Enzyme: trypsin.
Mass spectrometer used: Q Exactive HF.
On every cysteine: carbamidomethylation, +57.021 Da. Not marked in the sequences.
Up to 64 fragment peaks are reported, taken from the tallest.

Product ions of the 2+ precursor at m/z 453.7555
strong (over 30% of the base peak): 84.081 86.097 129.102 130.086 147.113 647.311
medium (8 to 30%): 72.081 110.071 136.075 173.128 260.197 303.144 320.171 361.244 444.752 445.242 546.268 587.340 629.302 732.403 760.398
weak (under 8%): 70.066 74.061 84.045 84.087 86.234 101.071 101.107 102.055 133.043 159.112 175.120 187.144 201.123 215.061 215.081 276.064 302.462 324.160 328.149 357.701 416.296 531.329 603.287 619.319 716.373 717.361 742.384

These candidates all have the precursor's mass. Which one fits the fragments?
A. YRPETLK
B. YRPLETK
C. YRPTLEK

The answer is A. How many b and y ions does each candidate match? 9 for A, 4 for B and 4 for C.

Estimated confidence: almost certain
Assigned peaks: 70.07 (imm P), 74.06 (imm T), 84.05 (imm E-H2O), 84.08 (imm K-NH3), 86.10 (imm L/I), 101.11 (imm K), 102.06 (imm E), 129.10 (y1-H2O), 130.09 (y1-NH3), 136.08 (imm Y), 147.11 (y1), 260.20 (y2), 303.14 (b2-NH3), 320.17 (b2), 324.16 (b5^2), 328.15 (int(PET)), 361.24 (y3), 444.75 (precursor-H2O^2), 445.24 (precursor-NH3^2), 546.27 (b4), 587.34 (y5), 619.32 (a5), 629.30 (b5-H2O), 647.31 (b5), 732.40 (a6), 742.38 (b6-H2O), 760.40 (b6)